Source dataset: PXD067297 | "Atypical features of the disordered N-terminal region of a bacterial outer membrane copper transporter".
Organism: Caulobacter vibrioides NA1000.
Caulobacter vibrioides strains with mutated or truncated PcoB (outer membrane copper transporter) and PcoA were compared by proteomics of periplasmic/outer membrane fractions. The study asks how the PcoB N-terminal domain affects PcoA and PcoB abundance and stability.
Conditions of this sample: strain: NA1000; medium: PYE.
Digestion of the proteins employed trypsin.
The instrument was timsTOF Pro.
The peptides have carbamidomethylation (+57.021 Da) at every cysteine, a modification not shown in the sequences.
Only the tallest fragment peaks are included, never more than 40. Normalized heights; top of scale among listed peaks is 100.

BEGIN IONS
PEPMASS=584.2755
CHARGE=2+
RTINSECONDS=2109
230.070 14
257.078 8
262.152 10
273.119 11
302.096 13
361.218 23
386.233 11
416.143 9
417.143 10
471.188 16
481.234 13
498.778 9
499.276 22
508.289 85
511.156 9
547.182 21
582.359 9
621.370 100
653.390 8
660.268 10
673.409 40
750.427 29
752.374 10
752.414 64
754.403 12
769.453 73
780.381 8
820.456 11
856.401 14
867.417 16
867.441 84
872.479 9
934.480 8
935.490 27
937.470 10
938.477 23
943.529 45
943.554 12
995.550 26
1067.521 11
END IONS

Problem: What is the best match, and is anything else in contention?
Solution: GGDADMLFVSR [very strong, 99%]

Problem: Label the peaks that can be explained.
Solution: y2 at 262.15, y3 at 361.22, b5 at 416.14, y4 at 508.29, b6 at 547.18, y5 at 621.37, b7 at 660.27, y6 at 752.41, y7 at 867.44, y8 at 938.48

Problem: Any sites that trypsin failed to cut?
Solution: Missed sites: 0.

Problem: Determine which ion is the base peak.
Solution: The annotation at m/z 621.370 is y5, which stands for the last 5 residues (LFVSR), charge 1+.

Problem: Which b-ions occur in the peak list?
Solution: b5, b6 and b7.